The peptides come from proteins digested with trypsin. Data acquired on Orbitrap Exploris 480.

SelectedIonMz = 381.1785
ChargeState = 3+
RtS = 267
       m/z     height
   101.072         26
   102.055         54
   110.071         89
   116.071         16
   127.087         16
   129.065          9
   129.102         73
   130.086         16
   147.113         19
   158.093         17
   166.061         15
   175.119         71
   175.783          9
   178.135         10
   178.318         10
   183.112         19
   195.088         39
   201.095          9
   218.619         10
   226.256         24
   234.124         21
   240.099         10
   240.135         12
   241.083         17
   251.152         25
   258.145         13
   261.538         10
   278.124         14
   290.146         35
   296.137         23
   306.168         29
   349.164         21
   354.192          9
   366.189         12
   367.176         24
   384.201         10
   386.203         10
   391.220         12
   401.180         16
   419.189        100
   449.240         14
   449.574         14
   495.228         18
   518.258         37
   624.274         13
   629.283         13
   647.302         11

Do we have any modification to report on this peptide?
No reportable modification.

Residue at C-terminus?
R, that is, arginine.

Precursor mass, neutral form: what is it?
Evaluating 3 × (m/z − 1.00728) gives 1140.514 Da.

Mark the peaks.
- y1 +R, 175.119
- y2 +D, 290.146
- y3 +E, 419.189
- y4 +V, 518.258
- y5 +E, 647.302
- b2 +GH, 195.088
- b3 +T, 296.137
- b4 +A, 367.176
- b5 +Q, 495.228
- b6 +E, 624.274
- y1-NH3, 158.093
- y3-H2O, 401.180
- y3-H2O++, 201.095
- b3-H2O, 278.124
- b4-H2O, 349.164
- Q immonium, 101.072
- E immonium, 102.055
- H immonium, 110.071

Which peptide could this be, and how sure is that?
GHTAQEVEDR [99%]

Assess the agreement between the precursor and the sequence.
The error is -2.0 ppm, given a calculated m/z of 381.1793.